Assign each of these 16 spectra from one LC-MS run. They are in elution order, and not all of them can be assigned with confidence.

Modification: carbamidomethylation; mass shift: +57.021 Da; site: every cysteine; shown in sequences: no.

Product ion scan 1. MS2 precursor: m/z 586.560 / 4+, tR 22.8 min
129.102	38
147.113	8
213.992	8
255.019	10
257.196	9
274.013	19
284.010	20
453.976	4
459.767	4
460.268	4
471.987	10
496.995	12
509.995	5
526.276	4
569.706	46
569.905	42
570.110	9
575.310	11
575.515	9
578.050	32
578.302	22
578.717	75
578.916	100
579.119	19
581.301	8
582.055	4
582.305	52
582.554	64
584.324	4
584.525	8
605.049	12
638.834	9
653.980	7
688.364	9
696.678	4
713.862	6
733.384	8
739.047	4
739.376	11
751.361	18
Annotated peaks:
- 129.102: b2^2+
- 147.113: y1
- 257.196: b2
- 459.767: y8^2+
- 460.268: y8^2+ isotope
- 526.276: b9-NH3^2+
- 582.055: precursor-H2O^4+
- 582.305: precursor-NH3^4+
- 582.554: precursor-NH3^4+ isotope
- 739.047: y19^3+
Top candidate: KKKPNEDEVNQDSVKKNSQK [60%]; anything else [40%]

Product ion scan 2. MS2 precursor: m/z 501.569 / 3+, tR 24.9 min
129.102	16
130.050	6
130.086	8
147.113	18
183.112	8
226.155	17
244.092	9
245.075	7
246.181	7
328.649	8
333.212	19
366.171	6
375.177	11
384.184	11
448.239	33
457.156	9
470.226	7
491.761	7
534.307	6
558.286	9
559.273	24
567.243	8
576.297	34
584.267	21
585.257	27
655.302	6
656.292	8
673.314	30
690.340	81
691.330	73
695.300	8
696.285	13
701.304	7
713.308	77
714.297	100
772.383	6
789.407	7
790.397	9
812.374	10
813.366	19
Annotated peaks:
- 129.102: y1-H2O
- 130.086: y1-NH3
- 147.113: y1
- 226.155: b2
- 244.092: int. QD
- 245.075: int. N[Deamidated]E
- 246.181: y2
- 333.212: y3
- 448.239: y4
- 457.156: int. PN[Deamidated]ED
- 470.226: b4
- 558.286: y5-H2O
- 559.273: y5-NH3
- 567.243: b5-H2O
- 576.297: y5
- 673.314: y6-NH3
- 690.340: y6
- 696.285: b6-H2O
- 714.297: b6
- 772.383: y7-NH3
- 789.407: y7
- 813.366: b7
Top candidate: KPN[Deamidated]EDEVNQDSVK [75%]; KPNEDEVN[Deamidated]QDSVK [20%]

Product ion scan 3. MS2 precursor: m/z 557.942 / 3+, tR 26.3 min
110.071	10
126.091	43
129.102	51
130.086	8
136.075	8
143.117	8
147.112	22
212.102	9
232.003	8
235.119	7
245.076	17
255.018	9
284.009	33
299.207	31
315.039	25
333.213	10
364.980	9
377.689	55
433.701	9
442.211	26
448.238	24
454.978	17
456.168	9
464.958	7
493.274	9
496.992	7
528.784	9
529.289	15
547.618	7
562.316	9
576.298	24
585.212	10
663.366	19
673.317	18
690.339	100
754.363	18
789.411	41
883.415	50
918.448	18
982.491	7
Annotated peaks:
- 129.102: y1-H2O
- 130.086: y1-NH3
- 143.117: a1
- 147.112: y1
- 212.102: int. PN
- 245.076: int. ED
- 299.207: b2
- 333.213: y3
- 377.689: b6^2+
- 433.701: b7-NH3^2+
- 442.211: b7^2+
- 448.238: y4
- 456.168: int. PNED
- 493.274: b4-NH3
- 576.298: y5
- 585.212: int. PNEDE
- 673.317: y6-NH3
- 690.339: y6
- 754.363: b6
- 789.411: y7
- 883.415: b7
- 918.448: y8
- 982.491: b8
Top candidate: [Acetyl]-KKPNEDEVNQDSVK [98%]
Mods: acetylation on the N-terminus
Formula: C69H114N20O28
Intensity explained: 70%
Backbone bonds with an ion: 8 of 13
Residues whose order the peaks leave open: K1-K2, P3-D6, S12-V13

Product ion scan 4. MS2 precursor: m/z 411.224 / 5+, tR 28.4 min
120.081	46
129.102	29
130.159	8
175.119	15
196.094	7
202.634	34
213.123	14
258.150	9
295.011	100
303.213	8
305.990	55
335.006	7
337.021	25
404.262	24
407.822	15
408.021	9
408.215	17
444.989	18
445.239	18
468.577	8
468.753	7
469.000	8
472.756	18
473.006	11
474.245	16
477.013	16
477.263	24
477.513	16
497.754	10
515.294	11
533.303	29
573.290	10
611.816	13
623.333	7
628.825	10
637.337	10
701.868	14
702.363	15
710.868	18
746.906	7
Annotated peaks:
- 120.081: immonium F
- 175.119: y1
- 202.634: y3^2+
- 258.150: y4-H2O^2+
- 303.213: y2
- 404.262: y3
- 407.822: precursor-NH3^5+
- 408.021: precursor-NH3^5+ isotope
- 408.215: b10^3+
- 474.245: b12^3+
- 515.294: y4-H2O
- 533.303: y4
- 611.816: b10^2+
- 701.868: b12-H2O^2+
- 702.363: b12-H2O^2+ isotope
- 710.868: b12^2+
Top candidate: FKERVGYREGPTVETKR [90%]
Mods: none
Formula: C90H146N28O27
Intensity explained: 40%
Backbone bonds with an ion: 6 of 16
Residues whose order the peaks leave open: F1-G10, P11-T12

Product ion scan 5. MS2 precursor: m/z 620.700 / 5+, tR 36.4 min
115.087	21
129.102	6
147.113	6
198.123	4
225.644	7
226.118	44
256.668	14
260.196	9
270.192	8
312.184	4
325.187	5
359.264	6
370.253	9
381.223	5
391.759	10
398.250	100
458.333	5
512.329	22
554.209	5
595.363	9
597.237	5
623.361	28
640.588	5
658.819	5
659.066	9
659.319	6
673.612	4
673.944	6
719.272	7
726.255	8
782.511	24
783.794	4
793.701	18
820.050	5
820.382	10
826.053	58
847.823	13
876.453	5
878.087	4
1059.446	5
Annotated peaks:
- 129.102: y1-H2O
- 147.113: y1
- 198.123: int. QP-CO
- 226.118: int. QP
- 260.196: y2
- 270.192: b2
- 312.184: b5^2+
- 325.187: int. PQV
- 359.264: y3
- 370.253: a3
- 381.223: b3-NH3
- 391.759: y7^2+
- 398.250: b3
- 458.333: y4
- 554.209: int. PPDED
- 595.363: a5
- 623.361: b5
- 782.511: y7
Top candidate: RIQPQPPDEDGDHSDKEDEQ[Deamidated]PQVVVLK [75%]; RIQPQPPDEDGDHSDKEDEQPQVVVLK at M+1 [10%]

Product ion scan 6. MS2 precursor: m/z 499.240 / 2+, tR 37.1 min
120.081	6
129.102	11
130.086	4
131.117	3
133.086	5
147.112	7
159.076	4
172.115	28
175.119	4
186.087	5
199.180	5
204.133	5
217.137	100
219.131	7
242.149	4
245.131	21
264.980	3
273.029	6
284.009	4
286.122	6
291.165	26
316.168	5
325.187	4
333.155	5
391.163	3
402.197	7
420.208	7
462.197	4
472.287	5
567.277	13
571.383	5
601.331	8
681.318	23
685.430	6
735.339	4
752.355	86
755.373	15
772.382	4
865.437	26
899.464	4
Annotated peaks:
- 120.081: immonium F
- 129.102: y1-H2O
- 130.086: y1-NH3
- 147.112: y1
- 186.087: int. AN
- 204.133: y2
- 217.137: a2
- 245.131: b2
- 291.165: y3
- 316.168: b3
- 333.155: int. ANF
- 391.163: int. NFE
- 402.197: y4-H2O
- 420.208: y4
- 462.197: int. ANFE
- 567.277: y5
- 681.318: y6
- 752.355: y7
- 865.437: y8
Top candidate: MLANFESGK at M+1 [90%]
Mods: none
Formula: C43H69N11O14S
Intensity explained: 73%
Backbone bonds with an ion: 8 of 8
Residues whose order the peaks leave open: none

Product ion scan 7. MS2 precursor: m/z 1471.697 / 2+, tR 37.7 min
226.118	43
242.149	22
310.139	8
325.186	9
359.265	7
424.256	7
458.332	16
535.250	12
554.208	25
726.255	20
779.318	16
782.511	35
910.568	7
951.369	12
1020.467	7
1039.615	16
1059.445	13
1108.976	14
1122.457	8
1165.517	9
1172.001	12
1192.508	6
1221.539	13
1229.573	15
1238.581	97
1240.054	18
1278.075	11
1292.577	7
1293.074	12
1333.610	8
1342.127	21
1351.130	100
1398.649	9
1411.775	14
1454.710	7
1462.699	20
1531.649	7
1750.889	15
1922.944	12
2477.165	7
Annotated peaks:
- 226.118: int. QP
- 242.149: b2
- 310.139: int. PPD
- 325.186: int. PQV
- 359.265: y3
- 424.256: int. PQVV
- 458.332: y4
- 535.250: int. PQPPD
- 554.208: int. PPDED
- 782.511: y7
- 910.568: y8
- 1020.467: b9
- 1039.615: y9
- 1192.508: b11
- 1229.573: y22-H2O^2+
- 1238.581: y22^2+
- 1292.577: b23^2+
- 1293.074: b23^2+ isotope
- 1351.130: y24^2+
- 1398.649: b25^2+
- 1411.775: y12
- 1462.699: precursor-H2O^2+
- 1750.889: y15
- 1922.944: y17
Top candidate: IQPQPPDEDGDHSDKEDEQPQVVVLK [90%]
Mods: none
Formula: C125H196N34O48
Intensity explained: 73%
Backbone bonds with an ion: 11 of 25
Residues whose order the peaks leave open: I1-Q2, P3-Q4, P5-D9, G10-D11, H12-D14, K15-D17, P20-V22, V24-L25

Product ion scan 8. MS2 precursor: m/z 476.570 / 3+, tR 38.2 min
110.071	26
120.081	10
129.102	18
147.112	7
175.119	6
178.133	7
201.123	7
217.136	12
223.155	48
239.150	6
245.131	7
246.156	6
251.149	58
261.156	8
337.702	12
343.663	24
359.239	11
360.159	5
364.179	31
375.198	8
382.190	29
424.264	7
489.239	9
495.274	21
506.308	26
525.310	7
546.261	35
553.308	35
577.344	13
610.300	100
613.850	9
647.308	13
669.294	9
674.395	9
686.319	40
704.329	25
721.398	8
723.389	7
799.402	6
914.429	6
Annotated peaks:
- 110.071: immonium H
- 129.102: y1-H2O
- 147.112: y1
- 217.136: int. IM-CO
- 223.155: a2
- 245.131: int. IM
- 251.149: b2
- 261.156: y2
- 343.663: y7-H2O^2+
- 360.159: int. MID
- 364.179: b3-H2O
- 375.198: y3
- 382.190: b3
- 489.239: y4
- 495.274: b4
- 546.261: y5
- 610.300: b5
- 647.308: y6
- 686.319: y7-H2O
- 704.329: y7
- 723.389: b6
- 799.402: y8-H2O
- 914.429: y9-H2O
Top candidate: HIMIDLGTGNNNK at M+1 [90%]
Mods: none
Formula: C59H99N19O20S
Intensity explained: 74%
Backbone bonds with an ion: 11 of 12
Residues whose order the peaks leave open: H1-I2

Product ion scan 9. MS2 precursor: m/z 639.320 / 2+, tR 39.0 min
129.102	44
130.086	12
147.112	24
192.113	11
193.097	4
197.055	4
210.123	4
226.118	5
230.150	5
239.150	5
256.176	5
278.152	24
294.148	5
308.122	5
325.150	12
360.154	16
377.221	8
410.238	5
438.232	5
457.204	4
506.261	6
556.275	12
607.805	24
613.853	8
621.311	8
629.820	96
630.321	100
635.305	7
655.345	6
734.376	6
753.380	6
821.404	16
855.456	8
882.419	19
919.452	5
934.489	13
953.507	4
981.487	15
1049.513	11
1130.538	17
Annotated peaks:
- 129.102: y1-H2O
- 130.086: y1-NH3
- 147.112: y1
- 278.152: y2
- 377.221: y3
- 506.261: y4
- 630.321: precursor-H2O^2+
- 635.305: y5
- 734.376: y6
- 821.404: y7
- 934.489: y8
- 1049.513: y9
Top candidate: [Carbamyl]-KGDLSVEEVMK [99%]
Mods: carbamylation on the N-terminus
Formula: C53H92N14O20S
Intensity explained: 46%
Backbone bonds with an ion: 9 of 10
Residues whose order the peaks leave open: K1-G2

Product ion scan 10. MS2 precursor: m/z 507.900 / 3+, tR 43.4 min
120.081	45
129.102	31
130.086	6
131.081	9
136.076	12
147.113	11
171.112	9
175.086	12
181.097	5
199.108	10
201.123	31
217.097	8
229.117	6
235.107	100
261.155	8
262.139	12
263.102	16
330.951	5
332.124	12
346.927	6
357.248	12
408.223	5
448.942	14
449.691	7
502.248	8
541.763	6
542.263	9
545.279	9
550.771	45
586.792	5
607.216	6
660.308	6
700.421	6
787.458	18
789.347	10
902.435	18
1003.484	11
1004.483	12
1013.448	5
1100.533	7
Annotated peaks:
- 120.081: immonium F
- 129.102: y1-H2O
- 130.086: y1-NH3
- 131.081: y2^2+
- 147.113: y1
- 171.112: int. PT-CO
- 181.097: int. PT-H2O
- 199.108: int. PT
- 235.107: a2
- 261.155: y2
- 263.102: b2
- 332.124: b3-H2O
- 408.223: y3
- 502.248: y8^2+
- 541.763: y9-H2O^2+
- 542.263: y9-NH3^2+
- 545.279: y4
- 550.771: y9^2+
- 660.308: y5
- 789.347: y6
- 902.435: y7
- 1003.484: y8
- 1004.483: y8 isotope
- 1100.533: y9
Top candidate: DFSAPTLEDHFNK at M+1 [90%]
Mods: none
Formula: C68H97N17O23
Intensity explained: 71%
Backbone bonds with an ion: 10 of 12
Residues whose order the peaks leave open: D1-F2, S3-A4

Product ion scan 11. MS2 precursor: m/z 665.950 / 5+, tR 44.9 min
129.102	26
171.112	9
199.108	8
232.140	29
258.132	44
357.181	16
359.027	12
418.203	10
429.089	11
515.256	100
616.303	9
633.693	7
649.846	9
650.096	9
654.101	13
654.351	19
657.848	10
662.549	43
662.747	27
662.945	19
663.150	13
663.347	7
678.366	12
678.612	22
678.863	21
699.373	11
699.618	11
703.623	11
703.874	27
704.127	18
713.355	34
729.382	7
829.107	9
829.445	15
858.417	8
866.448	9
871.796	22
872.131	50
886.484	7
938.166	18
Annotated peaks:
- 199.108: b4-NH3^2+
- 232.140: y2
- 258.132: y5^2+
- 357.181: y7^2+
- 418.203: y4
- 515.256: y5
- 616.303: y6
- 633.693: b17^3+
- 662.549: precursor-NH3^5+
- 662.747: precursor-NH3^5+ isotope
- 662.945: precursor-NH3^5+ 2nd isotope
- 663.150: precursor-NH3^5+ 3rd isotope
- 713.355: y7
- 729.382: b7
- 829.445: b15^2+
- 858.417: b8
- 866.448: y24^3+
- 871.796: b24^3+
- 872.131: b24^3+ isotope
Top candidate: KGDLSVEEVMKIKAEIKAAKADEEPTPADGR [90%]
Mods: none
Formula: C142H241N39O50S
Intensity explained: 62%
Backbone bonds with an ion: 9 of 30
Residues whose order the peaks leave open: K1-E7, V9-E15, I16-K17, A18-E24, A28-D29, G30-R31

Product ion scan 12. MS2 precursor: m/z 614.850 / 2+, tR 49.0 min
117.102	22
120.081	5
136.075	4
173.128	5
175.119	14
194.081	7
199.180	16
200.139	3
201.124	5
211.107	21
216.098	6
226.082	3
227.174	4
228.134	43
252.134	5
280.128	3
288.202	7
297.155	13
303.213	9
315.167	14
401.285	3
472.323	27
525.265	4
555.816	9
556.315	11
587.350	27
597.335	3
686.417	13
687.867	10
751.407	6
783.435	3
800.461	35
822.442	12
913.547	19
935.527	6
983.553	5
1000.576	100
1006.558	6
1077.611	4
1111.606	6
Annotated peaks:
- 173.128: int. SL-CO
- 175.119: y1
- 199.180: int. II-CO
- 200.139: a2
- 201.124: int. SL
- 211.107: b2-NH3
- 216.098: int. QS
- 227.174: int. II
- 228.134: b2
- 288.202: y2
- 297.155: b3-H2O
- 315.167: b3
- 401.285: y3
- 472.323: y4
- 525.265: b5-NH3
- 555.816: y10-H2O^2+
- 556.315: y10-H2O^2+ isotope
- 587.350: y5
- 686.417: y6
- 783.435: y7-NH3
- 800.461: y7
- 913.547: y8
- 983.553: y9-NH3
- 1000.576: y9
- 1111.606: y10-NH3
Top candidate: VQSLNVDAIIR at M+1 [90%]
Mods: none
Formula: C53H94N16O17
Intensity explained: 80%
Backbone bonds with an ion: 9 of 10
Residues whose order the peaks leave open: V1-Q2

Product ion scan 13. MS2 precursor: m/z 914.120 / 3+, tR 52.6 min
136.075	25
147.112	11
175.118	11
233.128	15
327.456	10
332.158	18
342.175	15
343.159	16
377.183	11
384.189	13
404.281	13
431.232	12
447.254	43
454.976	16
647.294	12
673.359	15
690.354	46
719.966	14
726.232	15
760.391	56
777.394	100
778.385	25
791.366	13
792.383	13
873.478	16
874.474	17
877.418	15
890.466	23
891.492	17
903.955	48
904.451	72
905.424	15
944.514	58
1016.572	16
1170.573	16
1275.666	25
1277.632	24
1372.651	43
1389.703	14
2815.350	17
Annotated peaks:
- 136.075: immonium Y
- 175.118: y1
- 332.158: int. PYA
- 377.183: int. VYN
- 431.232: y3
- 673.359: y5
- 760.391: y6
- 873.478: y7
- 874.474: y7 isotope
- 944.514: y8
- 1170.573: y21^2+
- 1275.666: y11
- 1389.703: y12
Top candidate: QSLAENSGTTVVYNPYAALSIEQQR at M+1 [65%]; QSLAEN[Deamidated]SGTTVVYNPYAALSIEQQR [20%]; anything else [15%]

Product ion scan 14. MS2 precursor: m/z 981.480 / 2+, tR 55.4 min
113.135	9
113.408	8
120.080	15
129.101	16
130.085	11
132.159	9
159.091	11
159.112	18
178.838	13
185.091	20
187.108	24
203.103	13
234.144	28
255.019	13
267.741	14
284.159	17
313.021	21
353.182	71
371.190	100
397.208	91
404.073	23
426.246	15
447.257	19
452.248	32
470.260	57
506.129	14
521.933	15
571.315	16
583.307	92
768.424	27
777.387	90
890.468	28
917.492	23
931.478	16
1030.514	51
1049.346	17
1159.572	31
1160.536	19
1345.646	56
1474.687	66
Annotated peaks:
- 120.080: immonium F
- 129.101: y1-H2O
- 130.085: y1-NH3
- 159.091: immonium W
- 159.112: a2
- 185.091: int. TT-H2O
- 187.108: b2
- 203.103: int. TT
- 234.144: y2
- 371.190: b4-H2O
- 397.208: y3
- 470.260: b5-H2O
- 583.307: y5
- 1030.514: y9
- 1159.572: y10
- 1345.646: y11
- 1474.687: y12
Top candidate: SVTTVQ[Deamidated]WENSFVSVYSK [90%]; SVTTVQWENSFVSVYSK at M+1 [5%]
Mods: deamidation on Q6
Formula: C89H132N20O30
Intensity explained: 57%
Backbone bonds with an ion: 8 of 16
Residues whose order the peaks leave open: S1-V2, T3-V5, N9-V12, S13-V14, S16-K17

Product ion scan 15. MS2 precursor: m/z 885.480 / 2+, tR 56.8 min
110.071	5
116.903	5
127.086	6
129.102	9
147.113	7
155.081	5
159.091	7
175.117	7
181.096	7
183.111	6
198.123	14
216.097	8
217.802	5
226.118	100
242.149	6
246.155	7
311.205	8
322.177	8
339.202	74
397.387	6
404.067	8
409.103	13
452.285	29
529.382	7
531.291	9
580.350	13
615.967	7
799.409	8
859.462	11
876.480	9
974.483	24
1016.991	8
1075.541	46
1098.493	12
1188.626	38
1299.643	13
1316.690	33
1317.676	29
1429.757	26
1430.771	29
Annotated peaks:
- 175.117: y1
- 246.155: y2
- 531.291: y5
- 859.462: y8
- 876.480: precursor-H2O^2+
- 974.483: y9
- 1075.541: y10
- 1188.626: y11
- 1299.643: y12-NH3
- 1316.690: y12
- 1429.757: y13
- 1430.771: y13 isotope
Top candidate: [Acetyl]-NALLQLTDSQIADVAR [90%]
Mods: acetylation on the N-terminus
Formula: C75H128N22O27
Intensity explained: 38%
Backbone bonds with an ion: 9 of 15
Residues whose order the peaks leave open: N1-L3, S9-I11, A12-V14

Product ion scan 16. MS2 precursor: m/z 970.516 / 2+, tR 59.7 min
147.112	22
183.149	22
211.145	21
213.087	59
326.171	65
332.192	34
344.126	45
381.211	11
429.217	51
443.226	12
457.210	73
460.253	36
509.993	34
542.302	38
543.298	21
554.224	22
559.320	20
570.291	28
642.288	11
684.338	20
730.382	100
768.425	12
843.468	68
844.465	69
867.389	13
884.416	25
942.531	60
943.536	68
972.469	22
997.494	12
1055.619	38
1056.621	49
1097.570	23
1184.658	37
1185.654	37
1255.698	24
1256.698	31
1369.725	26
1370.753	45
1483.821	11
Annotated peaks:
- 147.112: y1
- 183.149: a2
- 211.145: b2
- 213.087: int. PD
- 326.171: b3
- 332.192: y3
- 344.126: int. PDM
- 429.217: a4
- 443.226: y4-NH3
- 457.210: b4
- 460.253: y4
- 542.302: a5
- 559.320: y5
- 570.291: b5
- 642.288: int. PDMLNA
- 684.338: b6
- 730.382: y7
- 843.468: y8
- 844.465: y8 isotope
- 867.389: b8-NH3
- 884.416: b8
- 942.531: y9
- 943.536: y9 isotope
- 997.494: b9
- 1055.619: y10
- 1056.621: y10 isotope
- 1184.658: y11
- 1185.654: y11 isotope
- 1255.698: y12
- 1256.698: y12 isotope
- 1369.725: y13
Top candidate: LPDMLNAEIVLGNVQNAK at M+1 [90%]
Mods: none
Formula: C84H143N23O27S
Intensity explained: 86%
Backbone bonds with an ion: 14 of 17
Residues whose order the peaks leave open: L1-P2, G12-N13, N16-A17

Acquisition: organism=Homo sapiens. Proteolytic enzyme: trypsin. Acquired with HCD fragmentation.